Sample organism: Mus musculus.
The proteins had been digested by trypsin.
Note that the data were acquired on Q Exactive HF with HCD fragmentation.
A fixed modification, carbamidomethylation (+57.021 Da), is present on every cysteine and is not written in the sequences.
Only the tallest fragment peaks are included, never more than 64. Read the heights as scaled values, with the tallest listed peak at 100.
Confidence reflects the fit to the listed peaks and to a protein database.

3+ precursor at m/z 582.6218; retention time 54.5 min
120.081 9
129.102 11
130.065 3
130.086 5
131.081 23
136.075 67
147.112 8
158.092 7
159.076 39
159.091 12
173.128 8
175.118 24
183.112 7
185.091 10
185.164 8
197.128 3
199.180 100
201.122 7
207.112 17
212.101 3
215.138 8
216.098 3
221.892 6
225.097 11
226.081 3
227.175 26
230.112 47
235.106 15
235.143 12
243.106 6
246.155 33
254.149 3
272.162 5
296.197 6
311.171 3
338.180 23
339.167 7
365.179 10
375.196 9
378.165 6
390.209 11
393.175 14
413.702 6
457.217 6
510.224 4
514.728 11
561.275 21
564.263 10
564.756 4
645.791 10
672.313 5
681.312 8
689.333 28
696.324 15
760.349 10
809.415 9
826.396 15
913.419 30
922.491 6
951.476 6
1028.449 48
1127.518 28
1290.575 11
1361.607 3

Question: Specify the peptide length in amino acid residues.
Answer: The peptide is 15 residues long.

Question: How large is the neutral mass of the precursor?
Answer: The value is 1744.844 Da, the product of (m/z − 1.00728) and 3.

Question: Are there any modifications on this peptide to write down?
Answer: No, there is none to report.

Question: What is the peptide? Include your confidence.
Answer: LLSAAYVDSHQWEAR (99%)

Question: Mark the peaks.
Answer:
  199.18 a2
  136.08 imm Y
  1028.45 y8
  230.11 internal-SAA
  159.08 internal-SA
  246.16 y2
  913.42 y7
  689.33 y5
  1127.52 y9
  227.18 b2
  175.12 y1
  131.08 internal-SA-CO
  561.28 y4
  207.11 internal-AY-CO
  235.11 internal-AY
  826.40 y6
  393.18 internal-SAAY
  159.09 imm W
  1290.58 y10
  225.10 internal-SH
  514.73 y8++
  760.35 y13++
  645.79 y10++
  564.26 y9++
  375.20 y3
  681.31 y11++
  173.13 internal-LS-CO
  158.09 y1-NH3
  201.12 internal-LS
  183.11 internal-LS-H2O
  296.20 b3-H2O
  413.70 y6++
  378.17 internal-YVD
  457.22 y7++
  672.31 y5-NH3
  212.10 internal-SAA-H2O
  1361.61 y11

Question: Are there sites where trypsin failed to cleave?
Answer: No missed cleavages.

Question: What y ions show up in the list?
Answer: y1, y2, y3, y4, y5, y6, y7, y8, y9, y10, y11 and y13.

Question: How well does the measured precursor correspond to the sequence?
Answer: From the calculated m/z, 582.6250, an error of -5.6 ppm follows.

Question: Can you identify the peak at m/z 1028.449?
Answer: That peak, m/z 1028.449, is y8: the last 8 residues (DSHQWEAR), charge 1+.